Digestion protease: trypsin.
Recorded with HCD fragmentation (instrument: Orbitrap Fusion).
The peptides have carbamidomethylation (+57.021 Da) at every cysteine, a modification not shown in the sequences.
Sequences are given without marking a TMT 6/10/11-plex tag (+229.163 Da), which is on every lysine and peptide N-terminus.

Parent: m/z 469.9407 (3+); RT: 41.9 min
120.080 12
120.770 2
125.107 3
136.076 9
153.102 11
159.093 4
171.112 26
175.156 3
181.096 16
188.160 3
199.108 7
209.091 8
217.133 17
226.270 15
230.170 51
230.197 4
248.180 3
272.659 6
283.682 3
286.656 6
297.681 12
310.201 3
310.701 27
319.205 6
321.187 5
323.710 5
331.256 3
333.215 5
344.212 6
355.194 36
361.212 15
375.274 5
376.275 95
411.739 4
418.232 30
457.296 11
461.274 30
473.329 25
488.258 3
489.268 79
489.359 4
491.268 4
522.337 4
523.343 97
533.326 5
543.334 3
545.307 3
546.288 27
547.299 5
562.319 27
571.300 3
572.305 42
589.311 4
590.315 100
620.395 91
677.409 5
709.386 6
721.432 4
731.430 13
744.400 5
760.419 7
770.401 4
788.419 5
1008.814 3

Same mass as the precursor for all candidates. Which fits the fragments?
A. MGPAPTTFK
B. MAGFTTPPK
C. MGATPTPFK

MGATPTPFK, labeled C. Matched b and y ions by option: 4 for A, 4 for B and 9 for C.

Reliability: confident, 99%
Peak assignments: b4 (590.32), y2 (523.34), y1 (376.28), y3 (620.40), b3 (489.27), tag ion (230.17), b4-H2O (572.31), a3 (461.27), b2 (418.23), y3²⁺ (310.70), a4 (562.32), internal TP-CO (171.11), internal TP-H2O (181.10), b1 (361.21), imm. F (120.08), a6 (760.42), internal TP (199.11), b6 (788.42), a1 (333.22), b6-H2O (770.40)